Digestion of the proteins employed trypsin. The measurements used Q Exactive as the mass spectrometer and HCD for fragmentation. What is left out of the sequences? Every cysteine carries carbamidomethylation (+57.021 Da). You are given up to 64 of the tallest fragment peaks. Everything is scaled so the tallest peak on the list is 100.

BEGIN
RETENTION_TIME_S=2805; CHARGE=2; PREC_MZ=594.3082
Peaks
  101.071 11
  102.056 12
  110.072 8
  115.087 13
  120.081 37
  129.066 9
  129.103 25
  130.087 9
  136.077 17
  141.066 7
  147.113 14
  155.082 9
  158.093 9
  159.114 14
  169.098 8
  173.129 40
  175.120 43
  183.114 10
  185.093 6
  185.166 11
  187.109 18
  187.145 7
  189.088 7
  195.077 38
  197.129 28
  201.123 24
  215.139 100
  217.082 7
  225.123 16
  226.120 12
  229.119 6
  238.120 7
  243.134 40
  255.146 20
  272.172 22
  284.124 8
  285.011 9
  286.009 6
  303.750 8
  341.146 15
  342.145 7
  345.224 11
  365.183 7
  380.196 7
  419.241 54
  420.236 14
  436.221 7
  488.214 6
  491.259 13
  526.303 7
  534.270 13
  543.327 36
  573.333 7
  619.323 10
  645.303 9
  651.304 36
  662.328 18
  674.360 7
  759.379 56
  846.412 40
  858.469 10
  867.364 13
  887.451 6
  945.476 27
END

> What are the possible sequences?
ELVSPQDFPR
Match probability: 0.99
Runners-up: none in contention

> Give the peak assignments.
101.071 -> imm. Q, 102.056 -> a1, 120.081 -> imm. F, 158.093 -> y1-NH3, 159.114 -> int VS-CO, 169.098 -> int VS-H2O, 175.120 -> y1, 185.093 -> int SP, 187.109 -> int VS, 215.139 -> a2, 225.123 -> b2-H2O, 226.120 -> int PQ, 243.134 -> b2, 255.146 -> y2-NH3, 272.172 -> y2, 341.146 -> int PQD, 380.196 -> y6^2, 419.241 -> y3, 488.214 -> int PQDF, 534.270 -> y4, 645.303 -> y5-NH3, 662.328 -> y5, 759.379 -> y6, 846.412 -> y7, 945.476 -> y8

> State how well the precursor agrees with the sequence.
By calculation the m/z is 594.3064, which means an error of +3.0 ppm.